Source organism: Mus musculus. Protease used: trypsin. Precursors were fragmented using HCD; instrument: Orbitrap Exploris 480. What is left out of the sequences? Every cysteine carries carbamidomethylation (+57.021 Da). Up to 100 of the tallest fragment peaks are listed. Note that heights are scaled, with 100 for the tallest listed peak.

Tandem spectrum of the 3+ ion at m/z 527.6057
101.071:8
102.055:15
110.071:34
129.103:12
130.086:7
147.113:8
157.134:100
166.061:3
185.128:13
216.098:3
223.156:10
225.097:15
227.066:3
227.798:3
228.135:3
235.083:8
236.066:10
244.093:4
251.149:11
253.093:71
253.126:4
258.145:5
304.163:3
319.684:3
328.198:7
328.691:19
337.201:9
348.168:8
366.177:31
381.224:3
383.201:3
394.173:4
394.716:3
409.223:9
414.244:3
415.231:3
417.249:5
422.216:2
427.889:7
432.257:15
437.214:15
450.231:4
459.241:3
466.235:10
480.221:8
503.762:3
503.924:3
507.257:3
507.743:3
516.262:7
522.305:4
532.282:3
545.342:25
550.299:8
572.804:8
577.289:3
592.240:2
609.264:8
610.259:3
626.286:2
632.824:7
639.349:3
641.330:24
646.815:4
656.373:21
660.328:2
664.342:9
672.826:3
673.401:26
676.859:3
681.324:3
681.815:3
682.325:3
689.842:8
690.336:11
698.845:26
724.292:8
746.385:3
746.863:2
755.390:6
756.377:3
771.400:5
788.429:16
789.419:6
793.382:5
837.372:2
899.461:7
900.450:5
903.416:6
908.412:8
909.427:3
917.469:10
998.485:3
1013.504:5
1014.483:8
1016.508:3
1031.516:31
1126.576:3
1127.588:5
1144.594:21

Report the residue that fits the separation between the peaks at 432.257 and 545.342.
The spacing of 113.085 matches leucine or isoleucine (L/I), whose residue mass is 113.084.

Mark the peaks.
mz,ion
101.07,immonium Q
102.06,immonium E
110.07,immonium H
129.10,y1-H2O
130.09,y1-NH3
147.11,y1
157.13,a2
185.13,b2
216.10,NE-CO internal
223.16,HL-CO internal
225.10,DH-CO internal
228.14,LN internal
244.09,NE internal
251.15,HL internal
253.09,DH internal
258.15,y2-H2O
328.20,y5-H2O^2
328.69,y5-NH3^2
337.20,y5^2
366.18,IDH internal
394.72,y6^2
409.22,a4
414.24,y3-H2O
415.23,y3-NH3
427.89,y10^3
432.26,y3
437.21,b4
450.23,y7-H2O^2
459.24,y7^2
466.24,y11^3
480.22,DHLN internal
503.92,y12^3
507.26,y8-H2O^2
507.74,y8-NH3^2
516.26,y8^2
522.31,a5
532.28,b5-H2O
545.34,y4
550.30,b5
572.80,y9^2
632.82,y10-NH3^2
641.33,y10^2
656.37,y5-NH3
664.34,b6
673.40,y5
689.84,y11-H2O^2
690.34,y11-NH3^2
698.85,y11^2
746.39,y12-H2O^2
746.86,y12-NH3^2
755.39,y12^2
771.40,y6-NH3
788.43,y6
793.38,b7
899.46,y7-H2O
900.45,y7-NH3
908.41,b8
917.47,y7
1013.50,y8-H2O
1014.48,y8-NH3
1031.52,y8
1126.58,y9-H2O
1127.59,y9-NH3
1144.59,y9

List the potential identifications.
AIDHLNEDQLREK
How sure: 99%